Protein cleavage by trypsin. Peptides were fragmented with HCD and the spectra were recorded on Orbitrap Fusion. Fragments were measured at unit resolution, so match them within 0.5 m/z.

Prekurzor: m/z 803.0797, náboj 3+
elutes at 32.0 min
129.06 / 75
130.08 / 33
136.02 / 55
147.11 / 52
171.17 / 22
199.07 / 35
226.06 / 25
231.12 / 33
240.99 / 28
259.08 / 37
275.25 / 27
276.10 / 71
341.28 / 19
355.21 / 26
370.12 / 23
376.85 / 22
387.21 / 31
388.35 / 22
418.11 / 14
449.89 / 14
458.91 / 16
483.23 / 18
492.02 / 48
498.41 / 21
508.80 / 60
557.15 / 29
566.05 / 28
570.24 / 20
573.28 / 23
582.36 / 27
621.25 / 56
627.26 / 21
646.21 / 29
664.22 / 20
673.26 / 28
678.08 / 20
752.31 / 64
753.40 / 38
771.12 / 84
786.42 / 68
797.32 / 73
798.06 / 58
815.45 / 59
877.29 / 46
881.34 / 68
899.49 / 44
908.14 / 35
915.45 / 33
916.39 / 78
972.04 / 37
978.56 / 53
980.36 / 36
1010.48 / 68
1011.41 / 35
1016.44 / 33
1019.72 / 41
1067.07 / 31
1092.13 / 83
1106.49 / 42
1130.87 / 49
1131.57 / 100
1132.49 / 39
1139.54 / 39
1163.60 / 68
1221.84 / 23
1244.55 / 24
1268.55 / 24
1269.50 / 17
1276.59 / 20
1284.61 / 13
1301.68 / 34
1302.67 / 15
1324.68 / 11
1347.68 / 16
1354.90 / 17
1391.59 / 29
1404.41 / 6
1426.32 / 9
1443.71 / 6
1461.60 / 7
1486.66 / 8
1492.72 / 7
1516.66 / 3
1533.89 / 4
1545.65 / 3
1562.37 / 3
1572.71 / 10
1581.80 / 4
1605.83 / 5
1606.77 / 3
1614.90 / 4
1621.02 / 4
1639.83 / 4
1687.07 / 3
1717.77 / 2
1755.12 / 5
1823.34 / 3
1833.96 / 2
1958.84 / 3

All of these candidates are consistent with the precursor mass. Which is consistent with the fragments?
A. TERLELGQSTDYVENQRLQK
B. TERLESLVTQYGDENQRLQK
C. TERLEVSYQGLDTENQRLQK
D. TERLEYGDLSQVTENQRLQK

The answer is C, TERLEVSYQGLDTENQRLQK. Matches among the b and y ions: 12 for A, 12 for B, 26 for C and 17 for D.

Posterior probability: 99%
What each peak is: 129.06: y1-H2O+ | 136.02: imm. Y | 147.11: y1+ | 231.12: b2+ | 275.25: y2+ | 370.12: b3-NH3+ or y3-H2O+ | 387.21: b3+ | 483.23: b4-NH3+ | 508.80: y8++ | 573.28: b10-H2O++ | 582.36: b10++ | 786.42: y6+ | 815.45: b7+ | 915.45: y7+ | 978.56: b8+ | 1010.48: b17++ | 1016.44: y8+ | 1067.07: b18++ | 1106.49: b9+ | 1130.87: b19++ | 1131.57: y9+ | 1132.49: y9+ M+1 | 1163.60: b10+ | 1244.55: y10+ | 1276.59: b11+ | 1284.61: y11-NH3+ | 1301.68: y11+ | 1302.67: y11+ M+1 | 1391.59: b12+ | 1492.72: b13+ | 1717.77: b15-H2O+